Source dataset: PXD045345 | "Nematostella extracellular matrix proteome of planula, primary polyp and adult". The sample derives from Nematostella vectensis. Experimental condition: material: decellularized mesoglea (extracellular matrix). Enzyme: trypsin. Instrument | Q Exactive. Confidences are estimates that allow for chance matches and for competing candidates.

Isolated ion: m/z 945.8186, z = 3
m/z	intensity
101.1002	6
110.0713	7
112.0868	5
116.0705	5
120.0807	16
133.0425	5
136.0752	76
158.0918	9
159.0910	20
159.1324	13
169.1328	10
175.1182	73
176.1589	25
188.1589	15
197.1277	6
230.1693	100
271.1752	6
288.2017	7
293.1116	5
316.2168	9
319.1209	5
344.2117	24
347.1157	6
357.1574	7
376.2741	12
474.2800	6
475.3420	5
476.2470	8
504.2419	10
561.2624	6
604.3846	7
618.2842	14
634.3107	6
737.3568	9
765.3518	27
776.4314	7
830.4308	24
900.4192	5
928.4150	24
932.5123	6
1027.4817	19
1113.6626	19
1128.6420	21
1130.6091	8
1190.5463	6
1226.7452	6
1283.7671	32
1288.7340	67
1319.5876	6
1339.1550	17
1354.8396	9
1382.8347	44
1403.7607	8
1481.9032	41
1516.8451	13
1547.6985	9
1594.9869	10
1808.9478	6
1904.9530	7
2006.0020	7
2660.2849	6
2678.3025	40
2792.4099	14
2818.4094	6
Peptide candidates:
#1 (tmt)-NC(cam)GGFYVYELDK(tmt)TPVC(cam)WLR, 99%
PTMs: a TMT 6/10/11-plex tag on the N-terminus, carbamidomethylation on C2, a TMT 6/10/11-plex tag on K12 and carbamidomethylation on C16; Molecular formula: C124[13C]8H197N29[15N]2O34S2; Calculated mass: 2834.4290 Da; Precursor error: +1.8 ppm; Matched intensity: 64%; Bonds covered: 17 of 18; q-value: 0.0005; Order taken from the database: P14-V15
Assignments:
ion	m/z
y1	175.1182
y2	288.2017
y3	474.2800
y4	634.3107
y6	830.4308
y8	1288.7340
y9	1403.7607
y10	1516.8451
y12	1808.9478
b1	344.2117
b2	504.2419
b3	561.2624
b4	618.2842
b5	765.3518
b6	928.4150
b7	1027.4817
b8	1190.5463
b9	1319.5876
b11	1547.6985
b12	1904.9530
b13	2006.0020
y1-NH3	158.0918
y2-NH3	271.1752
a1	316.2168
a2	476.2470
a5	737.3568
a6	900.4192
internal PV-CO	169.1328
internal PV	197.1277
internal YE	293.1116
internal C(cam)W-CO	319.1209
internal C(cam)W	347.1157
internal PVC(cam)	357.1574
Imm-R-NH3	112.0868
Imm-F	120.0807
Imm-C(cam)	133.0425
Imm-Y	136.0752
Imm-W	159.0910
cleaved tag	230.1693